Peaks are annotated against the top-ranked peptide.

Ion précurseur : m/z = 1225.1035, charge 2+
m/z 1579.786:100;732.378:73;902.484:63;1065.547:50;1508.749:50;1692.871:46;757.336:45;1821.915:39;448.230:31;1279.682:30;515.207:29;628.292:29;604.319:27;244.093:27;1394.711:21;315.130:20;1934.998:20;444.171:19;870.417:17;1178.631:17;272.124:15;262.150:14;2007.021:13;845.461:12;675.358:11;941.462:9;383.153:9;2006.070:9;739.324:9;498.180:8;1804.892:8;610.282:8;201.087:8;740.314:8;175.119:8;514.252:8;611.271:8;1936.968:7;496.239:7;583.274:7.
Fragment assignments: 175.12 y1, 262.15 y2, 448.23 y3, 604.32 y5, 675.36 y6, 732.38 y7, 845.46 y8, 902.48 y9, 1065.55 y10, 1178.63 y11, 1279.68 y12, 1394.71 y13, 1508.75 y14, 1579.79 y15, 1692.87 y16, 1821.92 y17, 1935.00 y18, 244.09 b2, 315.13 b3, 444.17 b4, 515.21 b5, 628.29 b6, 757.34 b7, 870.42 b8, 941.46 b9, 1804.89 y17-NH3, 498.18 b5-NH3, 610.28 b6-H2O, 611.27 b6-NH3, 739.32 b7-H2O, 740.31 b7-NH3, 201.09 int(AE), 272.12 int(AEA)
Peptide call: DQAEALEIANDTLYGLGAGVWSR
Confidence in the match: 99%
Elemental formula: C107H165N29O37
Calculated mass: 2448.1921 Da
Mass error: +0.1 ppm
Share of listed intensity explained: 94%
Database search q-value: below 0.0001
Protein: Aldehyde dehydrogenase (adh, A1B4L2)
Position in protein: 417-439
Protein's organism: Paracoccus denitrificans
Observed mass: 2448.192 Da
Order not fixed by the main ion series: D1-Q2, G19-V20

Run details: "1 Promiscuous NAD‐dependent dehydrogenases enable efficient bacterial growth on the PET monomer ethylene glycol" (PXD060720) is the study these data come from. The biological source of the sample is Paracoccus denitrificans SD1. Conditions of this sample: material: cells. Digest: trypsin. Instrument used: Orbitrap Exploris 480. Fragmentation used: HCD.